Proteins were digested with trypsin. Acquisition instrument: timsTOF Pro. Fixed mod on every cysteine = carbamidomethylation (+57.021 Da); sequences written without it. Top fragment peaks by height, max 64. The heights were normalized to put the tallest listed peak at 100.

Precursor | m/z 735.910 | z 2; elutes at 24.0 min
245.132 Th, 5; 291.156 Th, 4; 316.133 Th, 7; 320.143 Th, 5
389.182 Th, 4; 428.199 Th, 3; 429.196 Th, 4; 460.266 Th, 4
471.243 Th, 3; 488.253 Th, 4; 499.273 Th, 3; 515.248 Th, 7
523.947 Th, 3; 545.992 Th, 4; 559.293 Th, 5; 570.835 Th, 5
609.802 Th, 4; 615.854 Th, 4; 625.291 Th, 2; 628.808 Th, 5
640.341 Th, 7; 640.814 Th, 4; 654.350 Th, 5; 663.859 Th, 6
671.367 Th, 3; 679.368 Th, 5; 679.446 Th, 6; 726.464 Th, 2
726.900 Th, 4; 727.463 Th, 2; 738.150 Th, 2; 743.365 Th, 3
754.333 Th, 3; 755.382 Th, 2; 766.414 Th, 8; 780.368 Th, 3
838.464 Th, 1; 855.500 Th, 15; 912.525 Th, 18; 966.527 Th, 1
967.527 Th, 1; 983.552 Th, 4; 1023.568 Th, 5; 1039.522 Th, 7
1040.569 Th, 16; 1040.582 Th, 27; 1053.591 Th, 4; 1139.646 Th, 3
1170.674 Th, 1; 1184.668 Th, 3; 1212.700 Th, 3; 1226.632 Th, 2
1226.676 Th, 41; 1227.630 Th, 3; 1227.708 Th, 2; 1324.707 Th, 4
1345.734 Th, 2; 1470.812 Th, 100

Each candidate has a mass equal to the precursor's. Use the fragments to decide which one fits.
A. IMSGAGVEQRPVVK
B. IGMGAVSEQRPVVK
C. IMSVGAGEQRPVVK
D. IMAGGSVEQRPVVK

IMSVGAGEQRPVVK, listed as C. In terms of matched b and y ions, the counts are 8 for A, 4 for B, 12 for C and 6 for D.

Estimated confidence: 99%
Marked peaks: 245.132 [b2] | 488.253 [b5] | 559.293 [b6] | 654.350 [b13-NH3++] | 679.368 [y13++] | 726.464 [y6] | 726.900 [prec-H2O++] | 838.464 [y7-NH3] | 855.500 [y7] | 912.525 [y8] | 966.527 [y9-NH3] | 967.527 [y9-NH3 M+1] | 983.552 [y9] | 1023.568 [y10-NH3] | 1040.582 [y10] | 1139.646 [y11] | 1226.676 [y12] | 1324.707 [b13] | 1470.812 [prec]